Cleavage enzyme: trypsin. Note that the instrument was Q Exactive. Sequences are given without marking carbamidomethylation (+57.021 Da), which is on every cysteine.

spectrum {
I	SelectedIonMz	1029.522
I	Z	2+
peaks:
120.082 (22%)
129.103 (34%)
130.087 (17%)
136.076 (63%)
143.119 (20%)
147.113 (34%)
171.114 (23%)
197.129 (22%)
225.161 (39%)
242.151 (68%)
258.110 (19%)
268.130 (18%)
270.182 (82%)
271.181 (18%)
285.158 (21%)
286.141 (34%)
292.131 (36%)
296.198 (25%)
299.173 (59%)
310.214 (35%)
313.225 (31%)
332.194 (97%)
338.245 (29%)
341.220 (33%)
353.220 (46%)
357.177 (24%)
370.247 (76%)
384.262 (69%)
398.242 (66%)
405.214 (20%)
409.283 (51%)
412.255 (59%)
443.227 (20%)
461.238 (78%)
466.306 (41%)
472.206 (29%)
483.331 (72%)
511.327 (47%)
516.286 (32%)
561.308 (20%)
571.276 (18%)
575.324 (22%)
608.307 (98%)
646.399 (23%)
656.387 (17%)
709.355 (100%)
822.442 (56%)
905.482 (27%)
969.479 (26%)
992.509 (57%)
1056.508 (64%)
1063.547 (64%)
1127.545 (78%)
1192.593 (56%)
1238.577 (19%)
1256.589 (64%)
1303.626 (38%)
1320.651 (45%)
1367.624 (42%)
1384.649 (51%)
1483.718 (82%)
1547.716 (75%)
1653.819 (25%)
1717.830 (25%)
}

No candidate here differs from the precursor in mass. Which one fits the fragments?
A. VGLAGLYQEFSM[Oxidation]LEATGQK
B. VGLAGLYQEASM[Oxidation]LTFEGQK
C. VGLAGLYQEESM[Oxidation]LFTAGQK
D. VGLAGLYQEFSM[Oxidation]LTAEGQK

The peptide is VGLAGLYQEASM[Oxidation]LTFEGQK (B).

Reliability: 0.99
Interpreted peaks: 147.113 is y1 | 332.194 is y3 | 461.238 is y4 | 608.307 is y5 | 709.355 is y6 | 822.442 is y7 | 969.479 is y8 | 1056.508 is y9 | 1127.545 is y10 | 1256.589 is y11 | 1384.649 is y12 | 1547.716 is y13 | 1717.830 is y15 | 270.182 is b3 | 341.220 is b4 | 398.242 is b5 | 511.327 is b6 | 130.087 is y1-NH3 | 443.227 is y4-H2O | 905.482 is y8-CH4SO | 992.509 is y9-CH4SO | 1063.547 is y10-CH4SO | 1192.593 is y11-CH4SO | 1238.577 is y11-H2O | 1320.651 is y12-CH4SO | 1367.624 is y12-NH3 | 1483.718 is y13-CH4SO | 1653.819 is y15-CH4SO | 129.103 is a2 | 313.225 is a4 | 370.247 is a5 | 483.331 is a6 | 143.119 is int(GL-CO) | 171.114 is int(GL) | 242.151 is int(GLA) | 258.110 is int(QE) | 292.131 is int(YQ) | 299.173 is int(GLAG) | 405.214 is int(LYQ) | 120.082 is immonium F | 136.076 is immonium Y